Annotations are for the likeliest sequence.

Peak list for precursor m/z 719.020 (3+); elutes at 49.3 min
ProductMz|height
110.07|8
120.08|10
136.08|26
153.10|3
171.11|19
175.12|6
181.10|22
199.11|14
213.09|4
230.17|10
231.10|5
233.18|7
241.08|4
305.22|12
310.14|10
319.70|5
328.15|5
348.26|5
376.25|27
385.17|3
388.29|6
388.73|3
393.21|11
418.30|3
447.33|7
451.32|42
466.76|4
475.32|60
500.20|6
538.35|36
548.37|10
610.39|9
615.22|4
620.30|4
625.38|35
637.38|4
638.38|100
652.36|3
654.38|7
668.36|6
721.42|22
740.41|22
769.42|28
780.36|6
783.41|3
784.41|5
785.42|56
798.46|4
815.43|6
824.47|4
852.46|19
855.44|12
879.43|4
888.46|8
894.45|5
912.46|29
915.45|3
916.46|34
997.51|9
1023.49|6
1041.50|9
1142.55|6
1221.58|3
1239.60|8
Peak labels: {"imm Y": 136.08, "int PT-CO": 171.11, "int PT-H2O": 181.10, "int PT": 199.11, "int TE-H2O": 213.09, "int TE": 231.10, "tag ion": 305.22, "int PTE-H2O": 310.14, "int PTE": 328.15, "a1": 348.26, "b1": 376.25, "int PTEG": 385.17, "a2": 447.33, "y1": 451.32, "b2": 475.32, "int PTEGD": 500.20, "y2": 538.35, "a3": 610.39, "int PTEGDD": 615.22, "y9^2": 620.30, "y3": 625.38, "b3": 638.38, "b4-CH4SO": 721.42, "y4": 740.41, "b4": 785.42, "b5-CH4SO": 852.46, "y5": 855.44, "a5": 888.46, "y6-H2O": 894.45, "y6": 912.46, "b5": 916.46, "y7-H2O": 1023.49, "y7": 1041.50, "y8": 1142.55, "y9": 1239.60}
Peptide: [TMTpro]-AVYM[Oxidation]MPTEGDDSSK[TMTpro]
Reliability: 85%
Runners-up: [TMTpro]-AVYMM[Oxidation]PTEGDDSSK[TMTpro] - 5%
Mods: a TMTpro tag on the N-terminus, oxidation on M4 and a TMTpro tag on K14; Chemical formula: C79[13C]14H149N17[15N]4O32S2; Theoretical neutral mass: 2154.0470 Da; Bonds covered: 13 of 13; Protein: Ubiquitin carboxyl-terminal hydrolase 7 (USP7, Q93009); Species: Homo sapiens; Order not fixed by the main ion series: none

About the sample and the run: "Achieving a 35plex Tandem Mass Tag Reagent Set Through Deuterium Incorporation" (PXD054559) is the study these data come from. The sample was prepared from Homo sapiens. The sample: material: cells. Proteolysis: trypsin. Fragmentation method: HCD.